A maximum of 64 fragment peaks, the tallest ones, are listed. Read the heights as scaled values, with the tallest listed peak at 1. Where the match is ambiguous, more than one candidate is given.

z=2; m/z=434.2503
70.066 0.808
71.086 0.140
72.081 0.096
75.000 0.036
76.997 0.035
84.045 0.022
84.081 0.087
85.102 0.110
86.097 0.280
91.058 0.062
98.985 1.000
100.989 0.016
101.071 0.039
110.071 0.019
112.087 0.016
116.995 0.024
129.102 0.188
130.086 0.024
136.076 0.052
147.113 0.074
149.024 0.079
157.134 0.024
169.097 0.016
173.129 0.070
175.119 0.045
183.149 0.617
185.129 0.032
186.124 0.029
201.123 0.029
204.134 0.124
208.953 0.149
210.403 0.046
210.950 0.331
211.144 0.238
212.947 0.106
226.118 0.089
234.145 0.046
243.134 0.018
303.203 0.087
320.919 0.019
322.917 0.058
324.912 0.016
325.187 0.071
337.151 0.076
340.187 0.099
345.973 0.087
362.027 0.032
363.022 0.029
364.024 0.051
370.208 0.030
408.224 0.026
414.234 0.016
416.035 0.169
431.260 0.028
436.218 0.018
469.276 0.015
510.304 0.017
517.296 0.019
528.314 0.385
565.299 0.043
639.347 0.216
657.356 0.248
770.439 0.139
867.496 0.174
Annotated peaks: 70.066: Imm-P; 72.081: Imm-V; 84.045: Imm-E-H2O; 84.081: Imm-K-NH3; 86.097: Imm-L/I; 101.071: Imm-Q; 129.102: y(1)-H2O; 130.086: y(1)-NH3; 147.113: y(1); 183.149: a(2); 186.124: y(2)-H2O; 204.134: y(2); 211.144: b(2); 226.118: internal-PQ; 243.134: internal-IE; 303.203: y(3); 325.187: internal-PQV; 340.187: b(3); 414.234: y(4)-NH3; 431.260: y(4); 528.314: y(5); 565.299: b(5); 639.347: y(6)-H2O; 657.356: y(6); 770.439: y(7); 867.496: precursor
Top hit: PIEPQVGK, probability 99%
PTMs: none
Calculated monoisotopic mass: 866.4862 Da
Precursor error: -0.1 ppm
Matched intensity: 57%
Bond coverage: 7 of 7
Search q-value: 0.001
Precursor neutral mass: 866.486 Da
Cleavage: one end was not made by the enzyme
Stretches of unproven order: none

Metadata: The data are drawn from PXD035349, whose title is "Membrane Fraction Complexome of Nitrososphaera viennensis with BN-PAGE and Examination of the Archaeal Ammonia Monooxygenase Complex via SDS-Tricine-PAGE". Biological source: Nitrososphaera viennensis EN76. Sample conditions: strain: EN76; material: membrane fraction; medium: freshwater medium with ammonium chloride and pyruvate; setting: continuous bioreactor culture; extract: n-dodecyl-beta-D-maltoside solubilised membrane proteins, gel bands. Enzyme used for proteolysis: trypsin. Mass spectrometer used: Q Exactive HF. Processing: isotope clusters collapsed and converted to charge 1; other peaks left as measured.